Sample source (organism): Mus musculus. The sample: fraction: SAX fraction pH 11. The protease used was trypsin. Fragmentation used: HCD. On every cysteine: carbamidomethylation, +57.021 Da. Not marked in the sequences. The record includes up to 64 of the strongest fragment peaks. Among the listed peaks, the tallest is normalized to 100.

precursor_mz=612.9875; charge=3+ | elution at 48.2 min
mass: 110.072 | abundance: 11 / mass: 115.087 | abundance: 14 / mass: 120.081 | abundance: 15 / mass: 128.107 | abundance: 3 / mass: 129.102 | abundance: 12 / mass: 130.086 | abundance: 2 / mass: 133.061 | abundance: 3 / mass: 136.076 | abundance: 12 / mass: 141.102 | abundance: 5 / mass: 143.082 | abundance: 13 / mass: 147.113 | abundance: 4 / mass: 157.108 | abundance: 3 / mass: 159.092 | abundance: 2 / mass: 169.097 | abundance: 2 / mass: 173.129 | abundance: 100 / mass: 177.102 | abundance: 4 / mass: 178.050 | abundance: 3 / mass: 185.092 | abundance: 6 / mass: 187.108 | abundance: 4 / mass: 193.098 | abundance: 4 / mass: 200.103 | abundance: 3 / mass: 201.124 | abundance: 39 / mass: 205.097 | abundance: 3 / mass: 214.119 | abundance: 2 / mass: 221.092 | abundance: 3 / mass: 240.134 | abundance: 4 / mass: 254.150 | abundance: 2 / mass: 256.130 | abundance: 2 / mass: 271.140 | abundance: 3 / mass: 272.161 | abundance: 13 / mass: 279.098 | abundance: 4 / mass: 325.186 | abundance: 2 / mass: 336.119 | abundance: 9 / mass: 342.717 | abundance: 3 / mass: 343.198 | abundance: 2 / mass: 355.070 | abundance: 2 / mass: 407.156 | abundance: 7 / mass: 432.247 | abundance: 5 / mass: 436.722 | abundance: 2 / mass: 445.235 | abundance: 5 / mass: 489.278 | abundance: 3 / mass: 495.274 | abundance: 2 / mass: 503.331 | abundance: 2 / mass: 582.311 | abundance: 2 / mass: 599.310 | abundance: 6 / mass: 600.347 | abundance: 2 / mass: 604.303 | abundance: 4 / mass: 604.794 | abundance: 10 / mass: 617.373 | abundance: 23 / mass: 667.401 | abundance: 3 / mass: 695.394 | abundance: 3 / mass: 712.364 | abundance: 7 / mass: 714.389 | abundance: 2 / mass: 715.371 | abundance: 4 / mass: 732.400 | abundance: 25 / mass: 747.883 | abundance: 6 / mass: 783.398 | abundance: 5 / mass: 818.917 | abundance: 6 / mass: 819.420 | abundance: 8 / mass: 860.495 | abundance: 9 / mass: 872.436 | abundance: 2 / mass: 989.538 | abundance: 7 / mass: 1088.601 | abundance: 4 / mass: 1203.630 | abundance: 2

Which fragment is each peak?
* 115.087 = int(AA-CO)
* 129.102 = y1-H2O
* 130.086 = y1-NH3
* 136.076 = immonium Y
* 143.082 = int(AA)
* 147.113 = y1
* 173.129 = a2
* 193.098 = int(GY-CO)
* 200.103 = int(AAG)
* 201.124 = b2
* 214.119 = int(AAA)
* 221.092 = int(GY)
* 254.150 = b3-H2O
* 271.140 = int(AAAG)
* 272.161 = b3
* 279.098 = int(YD)
* 325.186 = b4-H2O
* 336.119 = int(GYD)
* 343.198 = b4
* 407.156 = int(AGYD)
* 495.274 = y8++
* 503.331 = y4
* 600.347 = y5-NH3
* 617.373 = y5
* 712.364 = y12++
* 714.389 = y6-H2O
* 715.371 = y6-NH3
* 732.400 = y6
* 747.883 = y13++
* 783.398 = y14++
* 818.917 = y15++
* 819.420 = y15++ iso1
* 860.495 = y7
* 989.538 = y8
* 1088.601 = y9
* 1203.630 = y10

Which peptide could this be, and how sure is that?
SLAAAGYDVEKN[Deamidated]NSRIK, firm

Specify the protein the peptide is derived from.
Histone H1.1 (H1-1, P43275), residues 67 to 83.

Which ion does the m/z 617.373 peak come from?
The peak at m/z 617.373 comes from y5, that is, the last 5 residues (NSRIK), charge 1+.

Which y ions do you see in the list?
y1, y4, y5, y6, y7, y8, y9, y10, y12, y13, y14 and y15.